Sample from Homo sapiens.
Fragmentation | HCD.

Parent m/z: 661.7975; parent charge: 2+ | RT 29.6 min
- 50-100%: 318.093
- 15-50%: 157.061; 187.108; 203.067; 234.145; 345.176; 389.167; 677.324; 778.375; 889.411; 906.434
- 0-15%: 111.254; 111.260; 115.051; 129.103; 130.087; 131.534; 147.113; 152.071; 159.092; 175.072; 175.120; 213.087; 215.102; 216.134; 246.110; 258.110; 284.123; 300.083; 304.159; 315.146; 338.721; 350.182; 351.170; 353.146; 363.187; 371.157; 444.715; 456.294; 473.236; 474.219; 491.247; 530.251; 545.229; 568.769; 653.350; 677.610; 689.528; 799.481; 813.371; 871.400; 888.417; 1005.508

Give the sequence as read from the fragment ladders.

The precursor ion (m/z 661.7975, charge 2+) has a neutral mass of 1321.580 Da.

Starting from water plus a proton (19.018), the y series reads from the C-terminus:
y1 147.113: +128.095 = K
y2 234.145: +87.032 = S
y3 363.187: +129.042 = E
y4 491.247: +128.060 = Q
y5 677.324: +186.077 = W
y6 778.375: +101.051 = T
y7 906.434: +128.059 = Q
y8 1005.508: +99.074 = V
From the last y ion up to MH+: 317.08 = an unresolved gap

b series read N-terminus first; origin at a proton (1.007):
b2 203.067: +202.060 = possibly A + M, or D + S (order not shown)
b3 318.093: +115.026 = D

Sequence with mass gaps: (202.060 Da)DVQTWQESK.

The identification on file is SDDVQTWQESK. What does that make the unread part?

SD weighs 202.059, for the gap of 202.060.
Whole peptide: calculated 1321.579 Da, measured 1321.580.

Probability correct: 99%
Explained peaks: 129.103: y1-H2O, 130.087: y1-NH3, 147.113: y1, 159.092: immonium W, 175.072: a2, 187.108: internal-DV-CO, 203.067: b2, 215.102: internal-DV, 216.134: y2-H2O, 234.145: y2, 258.110: internal-QE, 300.083: b3-H2O, 315.146: internal-WQ, 318.093: b3, 345.176: y3-H2O, 363.187: y3, 444.715: y7-H2O(2+), 473.236: y4-H2O, 474.219: y4-NH3, 491.247: y4, 677.324: y5, 778.375: y6, 888.417: y7-H2O, 889.411: y7-NH3, 906.434: y7, 1005.508: y8